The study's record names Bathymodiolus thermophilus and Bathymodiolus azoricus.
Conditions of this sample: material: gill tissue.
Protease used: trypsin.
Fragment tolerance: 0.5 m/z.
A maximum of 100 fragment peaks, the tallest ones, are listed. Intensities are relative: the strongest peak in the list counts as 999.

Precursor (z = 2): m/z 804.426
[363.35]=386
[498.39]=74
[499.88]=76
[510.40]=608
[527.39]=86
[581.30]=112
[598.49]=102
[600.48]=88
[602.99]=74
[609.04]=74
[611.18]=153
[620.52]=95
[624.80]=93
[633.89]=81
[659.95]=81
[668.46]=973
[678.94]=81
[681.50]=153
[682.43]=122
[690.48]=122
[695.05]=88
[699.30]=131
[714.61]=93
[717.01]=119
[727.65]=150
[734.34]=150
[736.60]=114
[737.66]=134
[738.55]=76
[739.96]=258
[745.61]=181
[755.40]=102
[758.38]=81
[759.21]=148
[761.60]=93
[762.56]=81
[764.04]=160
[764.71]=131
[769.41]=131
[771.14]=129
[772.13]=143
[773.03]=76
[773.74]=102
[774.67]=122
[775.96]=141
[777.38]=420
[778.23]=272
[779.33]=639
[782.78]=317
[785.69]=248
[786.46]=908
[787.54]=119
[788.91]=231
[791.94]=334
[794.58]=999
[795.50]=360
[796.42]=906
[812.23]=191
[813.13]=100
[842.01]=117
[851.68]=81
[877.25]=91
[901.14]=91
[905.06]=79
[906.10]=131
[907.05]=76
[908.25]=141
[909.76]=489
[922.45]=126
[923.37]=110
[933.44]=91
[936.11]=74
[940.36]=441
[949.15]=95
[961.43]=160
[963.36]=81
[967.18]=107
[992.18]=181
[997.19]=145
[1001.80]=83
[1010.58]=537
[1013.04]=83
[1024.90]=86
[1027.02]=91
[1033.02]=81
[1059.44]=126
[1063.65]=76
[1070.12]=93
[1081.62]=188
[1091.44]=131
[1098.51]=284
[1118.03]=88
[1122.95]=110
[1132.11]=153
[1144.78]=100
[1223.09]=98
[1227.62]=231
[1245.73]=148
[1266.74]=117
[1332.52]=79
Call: DIINAATIQGTFSTR
How sure: 0.99
Molecular formula: C69H114N20O24; Calculated monoisotopic mass: 1606.8315 Da; Intensity explained: 38%; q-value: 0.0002; Residues whose order the peaks leave open: D1-I3, N4-A5, T14-R15
Ion assignments:
- y3, 363.35
- y4, 510.40
- y5, 611.18
- y6, 668.46
- y7, 796.42
- y8, 909.76
- y9, 1010.58
- y10, 1081.62
- y12, 1266.74
- b5, 527.39
- b6, 598.49
- b7, 699.30
- b9, 940.36
- b11, 1098.51
- b12, 1245.73
- b13, 1332.52
- y10-18, 1063.65
- b6-17, 581.30
- b8-18, 794.58
- b12-18, 1227.62
- b7-18 or y13-18(2+), 681.50